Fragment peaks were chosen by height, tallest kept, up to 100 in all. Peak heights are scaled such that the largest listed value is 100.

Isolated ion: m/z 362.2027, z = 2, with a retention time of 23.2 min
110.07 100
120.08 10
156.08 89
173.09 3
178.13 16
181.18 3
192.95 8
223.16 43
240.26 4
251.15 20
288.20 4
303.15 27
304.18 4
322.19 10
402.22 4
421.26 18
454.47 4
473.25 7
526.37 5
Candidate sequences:
#1 HIAVFH 45%
#2 HLAVFH 45%
The sequence fits with Ile and with Leu.
Precursor neutral mass: 722.391 Da
Ions assigned, assuming the first:
156.08 → y1
303.15 → y2
402.22 → y3
473.25 → y4
251.15 → b2
322.19 → b3
421.26 → b4
304.18 → b3-H2O
223.16 → a2
110.07 → imm. H
120.08 → imm. F

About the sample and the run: The material is from Homo sapiens. Fragmentation by HCD.